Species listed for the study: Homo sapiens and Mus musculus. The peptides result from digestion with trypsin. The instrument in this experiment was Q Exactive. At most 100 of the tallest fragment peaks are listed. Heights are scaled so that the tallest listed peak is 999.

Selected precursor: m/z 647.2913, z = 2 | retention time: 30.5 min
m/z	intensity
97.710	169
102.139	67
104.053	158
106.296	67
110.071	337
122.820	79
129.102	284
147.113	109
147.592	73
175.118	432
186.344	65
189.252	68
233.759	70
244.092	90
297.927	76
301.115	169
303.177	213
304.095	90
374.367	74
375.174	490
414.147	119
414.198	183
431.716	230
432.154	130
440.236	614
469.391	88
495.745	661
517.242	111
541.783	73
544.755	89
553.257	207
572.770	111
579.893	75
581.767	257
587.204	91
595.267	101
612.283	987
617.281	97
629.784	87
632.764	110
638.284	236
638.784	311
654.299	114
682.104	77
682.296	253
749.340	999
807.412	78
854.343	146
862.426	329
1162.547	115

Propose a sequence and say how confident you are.
MGN(+0.98)GALHGDHQR
Certainty: secure, 99%

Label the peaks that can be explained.
y1 (175.118), y2 (303.177), y3 (440.236), y5 (612.283), y6 (749.340), y6^2 (375.174), y7 (862.426), y7^2 (431.716), y9^2 (495.745), y10^2 (553.257), y11^2 (581.767), b3 (304.095), b5 (432.154), b7 (682.296), b9 (854.343), b5-H2O (414.147), a7 (654.299), p-H2O^2 (638.284), int(N(+0.98)GA) (244.092), int(GN(+0.98)GA) (301.115), immonium M (104.053), immonium H (110.071), p-H2O^2+i (638.784)

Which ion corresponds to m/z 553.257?
The m/z 553.257 peak is y10^2, meaning the last 10 residues (NGALHGDHQR), charge 2+.

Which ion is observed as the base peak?
m/z 749.340: y6, the last 6 residues (HGDHQR), charge 1+.

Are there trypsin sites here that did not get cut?
No.